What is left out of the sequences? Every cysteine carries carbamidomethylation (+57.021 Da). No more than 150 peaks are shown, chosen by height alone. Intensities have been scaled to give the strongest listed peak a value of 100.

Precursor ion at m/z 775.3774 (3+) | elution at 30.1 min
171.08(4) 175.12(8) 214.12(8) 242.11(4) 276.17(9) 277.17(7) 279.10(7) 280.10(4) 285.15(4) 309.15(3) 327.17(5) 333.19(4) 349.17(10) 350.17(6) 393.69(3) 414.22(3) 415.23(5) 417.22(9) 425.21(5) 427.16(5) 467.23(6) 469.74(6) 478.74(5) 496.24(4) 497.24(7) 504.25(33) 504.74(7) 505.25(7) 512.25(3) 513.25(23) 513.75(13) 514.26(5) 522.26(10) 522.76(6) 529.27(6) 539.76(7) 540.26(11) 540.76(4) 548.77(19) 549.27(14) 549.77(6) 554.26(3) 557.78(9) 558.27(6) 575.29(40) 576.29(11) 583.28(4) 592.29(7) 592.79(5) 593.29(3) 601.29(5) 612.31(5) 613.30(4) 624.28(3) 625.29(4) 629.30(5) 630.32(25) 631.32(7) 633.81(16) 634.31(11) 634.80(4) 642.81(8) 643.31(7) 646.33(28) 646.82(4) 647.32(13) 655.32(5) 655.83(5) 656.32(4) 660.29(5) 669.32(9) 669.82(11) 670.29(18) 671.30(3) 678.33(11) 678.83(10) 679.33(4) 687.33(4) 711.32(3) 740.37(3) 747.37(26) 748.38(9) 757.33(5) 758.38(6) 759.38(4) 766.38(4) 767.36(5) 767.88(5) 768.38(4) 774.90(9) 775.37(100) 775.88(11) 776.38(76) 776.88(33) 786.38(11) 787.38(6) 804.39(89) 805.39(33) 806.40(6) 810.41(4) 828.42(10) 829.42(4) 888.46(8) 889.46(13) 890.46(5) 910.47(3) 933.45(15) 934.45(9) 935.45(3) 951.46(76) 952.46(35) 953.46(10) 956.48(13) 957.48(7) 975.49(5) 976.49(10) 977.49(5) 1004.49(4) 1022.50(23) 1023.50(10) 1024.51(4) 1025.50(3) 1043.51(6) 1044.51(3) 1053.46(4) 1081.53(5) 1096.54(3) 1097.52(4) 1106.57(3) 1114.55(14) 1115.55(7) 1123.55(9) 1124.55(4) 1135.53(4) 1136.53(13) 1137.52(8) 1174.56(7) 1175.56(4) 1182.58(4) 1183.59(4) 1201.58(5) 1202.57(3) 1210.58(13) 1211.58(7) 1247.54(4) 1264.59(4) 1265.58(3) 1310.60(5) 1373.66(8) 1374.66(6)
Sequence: KGSAANTPTQSASTAFGTAASNQR 99%
Mods: none
Elemental formula: C94H154N32O37
Error: -2.1 ppm
Share of listed intensity explained: 58%
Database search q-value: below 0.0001
Observed mass: 2323.110 Da
Labelled peaks:
- y1, 175.12
- y3, 417.22
- y4, 504.25
- y5, 575.29
- y6, 646.33
- y7, 747.37
- y8, 804.39
- y9, 951.46
- y10, 1022.50
- y11, 1123.55
- y12, 1210.58
- b5, 415.23
- b6, 529.27
- b7, 630.32
- b9, 828.42
- b10, 956.48
- b10 2+, 478.74
- b11, 1043.51
- b11 2+, 522.26
- b12, 1114.55
- b12 2+, 557.78
- b13, 1201.58
- b13 2+, 601.29
- b15, 1373.66
- b15 2+, 687.33
- y6-NH3, 629.30
- y8-H2O, 786.38
- y8-H2O 2+, 393.69
- y9-H2O, 933.45
- y9-H2O 2+, 467.23
- y10-H2O, 1004.49
- y13-NH3, 1264.59
- b4-NH3, 327.17
- b6-NH3, 512.25
- b7-H2O, 612.31
- b9-H2O, 810.41
- b10-H2O 2+, 469.74
- b11-H2O 2+, 513.25
- b12-H2O, 1096.54
- b12-NH3, 1097.52
- b12-H2O 2+, 548.77
- b13-H2O 2+, 592.29
- b14-H2O 2+, 642.81
- b15-H2O 2+, 678.33
- y4 isotope, 505.25
- b11-H2O 2+ isotope, 513.75
- b11-H2O 2+ 2nd isotope, 514.26
- b11 2+ isotope, 522.76
- b12-H2O 2+ isotope, 549.27
- b12-H2O 2+ 2nd isotope, 549.77
- b12 2+ isotope, 558.27
- y5 isotope, 576.29
- b13-H2O 2+ isotope, 592.79
- b13-H2O 2+ 2nd isotope, 593.29
- b7 isotope, 631.32
- b14-H2O 2+ isotope, 643.31
- b15-H2O 2+ isotope, 678.83
- b15-H2O 2+ 2nd isotope, 679.33
- y7 isotope, 748.38
- y8-H2O isotope, 787.38
- y8 isotope, 805.39
- y8 2nd isotope, 806.40
- b9 isotope, 829.42
- y9-H2O isotope, 934.45
- y9-H2O 2nd isotope, 935.45
- y9 isotope, 952.46
- y9 2nd isotope, 953.46
- b10 isotope, 957.48
- y10 isotope, 1023.50
- y10 2nd isotope, 1024.51
- b11 isotope, 1044.51
- b12 isotope, 1115.55
- y11 isotope, 1124.55
- b13 isotope, 1202.57
- y12 isotope, 1211.58
- b15 isotope, 1374.66

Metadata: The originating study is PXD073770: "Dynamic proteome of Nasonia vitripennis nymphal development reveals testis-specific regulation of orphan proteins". The sample was prepared from Nasonia vitripennis. Proteolysis was carried out with trypsin. Acquisition was done on Q Exactive HF.